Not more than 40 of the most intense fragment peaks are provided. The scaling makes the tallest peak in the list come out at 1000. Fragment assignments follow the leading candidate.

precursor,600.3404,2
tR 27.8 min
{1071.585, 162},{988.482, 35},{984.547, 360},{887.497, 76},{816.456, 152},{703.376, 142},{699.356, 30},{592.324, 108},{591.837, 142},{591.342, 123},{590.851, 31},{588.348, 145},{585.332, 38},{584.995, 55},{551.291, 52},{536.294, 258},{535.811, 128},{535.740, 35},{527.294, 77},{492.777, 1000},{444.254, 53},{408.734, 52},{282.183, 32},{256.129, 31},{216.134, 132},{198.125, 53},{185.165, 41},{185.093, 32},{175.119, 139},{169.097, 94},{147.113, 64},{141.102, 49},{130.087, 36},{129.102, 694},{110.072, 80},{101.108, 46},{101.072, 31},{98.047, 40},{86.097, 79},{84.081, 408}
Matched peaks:
y1	175.119
y5	588.348
y6	703.376
y7	816.456
y7^2+	408.734
y8	887.497
y8^2+	444.254
y9	984.547
y9^2+	492.777
y10	1071.585
y10^2+	536.294
b2	216.134
y10-H2O^2+	527.294
b2-H2O	198.125
a1	101.108
prec-H2O^2+	591.342
PA-CO internal	141.102
PA internal	169.097
SP internal	185.093
SPA internal	256.129
PAL internal	282.183
immonium K-NH3	84.081
immonium L/I	86.097
What it could be:
  KSPALDGKVER (99%)
Modified residues: none
Molecular formula: C51H90N16O17
Error: -0.6 ppm
Share of listed intensity explained: 69%
Backbone bonds with an ion: 7 of 10
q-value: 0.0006

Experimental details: Species listed for the study: Homo sapiens and Mus musculus. Enzyme: trypsin. These spectra were measured on Q Exactive.